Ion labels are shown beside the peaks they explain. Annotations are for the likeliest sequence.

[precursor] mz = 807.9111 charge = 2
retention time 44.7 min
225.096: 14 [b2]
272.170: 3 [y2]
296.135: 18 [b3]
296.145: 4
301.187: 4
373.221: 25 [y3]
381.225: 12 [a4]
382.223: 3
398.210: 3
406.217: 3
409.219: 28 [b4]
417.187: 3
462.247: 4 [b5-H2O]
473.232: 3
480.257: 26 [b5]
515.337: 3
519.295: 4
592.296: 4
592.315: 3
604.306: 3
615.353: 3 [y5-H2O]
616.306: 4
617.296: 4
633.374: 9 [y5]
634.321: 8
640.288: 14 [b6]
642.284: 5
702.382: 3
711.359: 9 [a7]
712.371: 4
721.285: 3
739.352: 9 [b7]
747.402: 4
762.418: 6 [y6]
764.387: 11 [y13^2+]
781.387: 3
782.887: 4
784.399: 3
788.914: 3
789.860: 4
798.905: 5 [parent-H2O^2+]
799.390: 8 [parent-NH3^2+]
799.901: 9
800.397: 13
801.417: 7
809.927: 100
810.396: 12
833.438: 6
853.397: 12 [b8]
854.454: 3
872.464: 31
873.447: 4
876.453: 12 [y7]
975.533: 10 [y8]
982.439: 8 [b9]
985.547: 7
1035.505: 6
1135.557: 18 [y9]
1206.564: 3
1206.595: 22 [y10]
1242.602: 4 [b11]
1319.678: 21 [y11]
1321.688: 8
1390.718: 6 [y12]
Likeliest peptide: SHAIAC(cam)VNEFITPR
Reliability: confident
PTMs: carbamidomethylation on C6 | Chemical formula: C70H111N21O21S | Calculated mass: 1613.7984 Da | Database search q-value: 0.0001

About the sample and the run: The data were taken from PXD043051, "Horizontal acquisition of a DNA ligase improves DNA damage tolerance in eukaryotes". The sample derives from Adineta vaga. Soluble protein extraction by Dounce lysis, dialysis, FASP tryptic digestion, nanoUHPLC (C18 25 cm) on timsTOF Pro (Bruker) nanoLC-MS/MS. Experimental condition: material: whole animal soluble protein extract. Digestion of the proteins employed trypsin. The instrument in this experiment was timsTOF Pro.